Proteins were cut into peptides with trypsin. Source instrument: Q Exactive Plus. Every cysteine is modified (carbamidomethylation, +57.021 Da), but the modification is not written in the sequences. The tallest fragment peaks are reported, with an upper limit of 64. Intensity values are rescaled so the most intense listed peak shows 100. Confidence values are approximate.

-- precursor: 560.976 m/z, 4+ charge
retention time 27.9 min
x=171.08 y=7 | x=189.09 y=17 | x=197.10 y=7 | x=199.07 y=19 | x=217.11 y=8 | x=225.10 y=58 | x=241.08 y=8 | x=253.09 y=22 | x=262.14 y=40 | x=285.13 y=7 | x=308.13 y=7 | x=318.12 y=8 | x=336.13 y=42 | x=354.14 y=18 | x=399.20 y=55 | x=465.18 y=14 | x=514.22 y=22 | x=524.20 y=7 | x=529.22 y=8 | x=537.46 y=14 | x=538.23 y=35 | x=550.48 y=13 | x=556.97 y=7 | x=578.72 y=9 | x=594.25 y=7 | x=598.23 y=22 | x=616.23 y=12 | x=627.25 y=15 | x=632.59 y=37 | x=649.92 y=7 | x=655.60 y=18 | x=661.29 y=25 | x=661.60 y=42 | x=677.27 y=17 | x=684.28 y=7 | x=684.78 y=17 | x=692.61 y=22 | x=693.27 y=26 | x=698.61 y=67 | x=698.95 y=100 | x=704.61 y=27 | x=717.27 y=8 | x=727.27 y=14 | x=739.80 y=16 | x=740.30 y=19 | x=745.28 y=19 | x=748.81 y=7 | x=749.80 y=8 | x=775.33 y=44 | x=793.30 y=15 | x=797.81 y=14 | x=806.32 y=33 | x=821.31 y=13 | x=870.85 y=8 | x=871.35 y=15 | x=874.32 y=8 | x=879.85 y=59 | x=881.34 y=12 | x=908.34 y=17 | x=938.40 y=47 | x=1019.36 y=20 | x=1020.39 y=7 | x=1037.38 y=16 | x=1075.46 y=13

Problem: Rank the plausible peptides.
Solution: [Acetyl]-SESHFDEYEHYNFDHDK
How sure: 0.99

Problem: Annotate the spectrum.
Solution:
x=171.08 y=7 [?] | x=189.09 y=17 [?] | x=197.10 y=7 [internal SH-28] | x=199.07 y=19 [?] | x=217.11 y=8 [?] | x=225.10 y=58 [internal SH] | x=241.08 y=8 [b2-18] | x=253.09 y=22 [internal DH] | x=262.14 y=40 [y2] | x=285.13 y=7 [internal HF] | x=308.13 y=7 [?] | x=318.12 y=8 [?] | x=336.13 y=42 [internal ESH-18] | x=354.14 y=18 [internal ESH] | x=399.20 y=55 [y3] | x=465.18 y=14 [b4-18] | x=514.22 y=22 [y4] | x=524.20 y=7 [?] | x=529.22 y=8 [y8-18^2+] | x=537.46 y=14 [?] | x=538.23 y=35 [y8^2+] | x=550.48 y=13 [?] | x=556.97 y=7 [?] | x=578.72 y=9 [?] | x=594.25 y=7 [y9-17^2+] | x=598.23 y=22 [?] | x=616.23 y=12 [?] | x=627.25 y=15 [?] | x=632.59 y=37 [y14^3+] | x=649.92 y=7 [?] | x=655.60 y=18 [?] | x=661.29 y=25 [y5] | x=661.60 y=42 [y15^3+] | x=677.27 y=17 [?] | x=684.28 y=7 [y10^2+] | x=684.78 y=17 [?] | x=692.61 y=22 [?] | x=693.27 y=26 [?] | x=698.61 y=67 [?] | x=698.95 y=100 [?] | x=704.61 y=27 [y16^3+] | x=717.27 y=8 [?] | x=727.27 y=14 [b6-18] | x=739.80 y=16 [y11-18^2+] | x=740.30 y=19 [y11-17^2+] | x=745.28 y=19 [b6] | x=748.81 y=7 [y11^2+] | x=749.80 y=8 [?] | x=775.33 y=44 [y6] | x=793.30 y=15 [?] | x=797.81 y=14 [y12-17^2+] | x=806.32 y=33 [y12^2+] | x=821.31 y=13 [?] | x=870.85 y=8 [y13-18^2+] | x=871.35 y=15 [y13-18^2+ iso1] | x=874.32 y=8 [b7] | x=879.85 y=59 [y13^2+] | x=881.34 y=12 [?] | x=908.34 y=17 [?] | x=938.40 y=47 [y7] | x=1019.36 y=20 [b8-18] | x=1020.39 y=7 [?] | x=1037.38 y=16 [b8] | x=1075.46 y=13 [y8]

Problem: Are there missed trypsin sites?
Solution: No missed sites.

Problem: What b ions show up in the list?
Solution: b6, b7 and b8.

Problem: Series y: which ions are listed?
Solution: y2, y3, y4, y5, y6, y7, y8, y10, y11, y12, y13, y14, y15 and y16.